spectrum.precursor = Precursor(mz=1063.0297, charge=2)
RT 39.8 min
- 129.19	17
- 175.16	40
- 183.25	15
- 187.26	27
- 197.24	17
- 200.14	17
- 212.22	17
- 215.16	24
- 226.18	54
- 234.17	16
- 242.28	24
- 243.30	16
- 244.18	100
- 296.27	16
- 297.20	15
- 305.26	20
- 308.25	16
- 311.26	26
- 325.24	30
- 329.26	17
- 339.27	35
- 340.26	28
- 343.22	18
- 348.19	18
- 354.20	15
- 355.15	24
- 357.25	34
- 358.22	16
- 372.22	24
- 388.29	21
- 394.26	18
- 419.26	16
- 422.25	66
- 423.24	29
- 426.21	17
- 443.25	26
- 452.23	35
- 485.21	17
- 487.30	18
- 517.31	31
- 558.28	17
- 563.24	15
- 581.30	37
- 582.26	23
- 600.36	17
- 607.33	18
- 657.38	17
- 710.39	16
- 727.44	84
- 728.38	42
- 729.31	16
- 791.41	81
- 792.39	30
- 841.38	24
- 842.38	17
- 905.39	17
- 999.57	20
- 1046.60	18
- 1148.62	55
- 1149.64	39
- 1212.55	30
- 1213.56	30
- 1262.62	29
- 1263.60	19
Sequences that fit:
#1 AATLQDQAGGPPLNPIEM(+15.99)ASK (99%)
Molecular formula: C90H149N25O32S
Calculated monoisotopic mass: 2124.0521 Da
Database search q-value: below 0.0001
Taxon: Escherichia coli
Order not shown by the fragments: A1-T3, Q7-G10, P12-L13, P15-I16, S20-K21
Peaks accounted for: b3+ = 244.18, y7+ = 791.41, b3-H2O+ = 226.18, y5+ = 581.30, b4-H2O+ = 339.27, y4+ = 452.23, b4+ = 357.25, y11+ = 1212.55, y7+ M+1 = 792.39, y3+ = 305.26, y8+ = 905.39, a4+ = 329.26, b5+ = 485.21, y1-H2O+ = 129.19, y10++ = 558.28, b6+ = 600.36, y2+ = 234.17, b7-H2O+ = 710.39, y5-H2O+ = 563.24

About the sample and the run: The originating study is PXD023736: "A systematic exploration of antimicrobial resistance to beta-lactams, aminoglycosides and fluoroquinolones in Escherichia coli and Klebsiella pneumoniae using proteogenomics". Sample from Escherichia coli. Experimental condition: material: cell pellet; medium: Mueller-Hinton II broth; time: overnight culture. Proteolytic enzyme: trypsin. Instrument and fragmentation method: Orbitrap Fusion Lumos, HCD. Fragment m/z values are accurate only to about 0.5.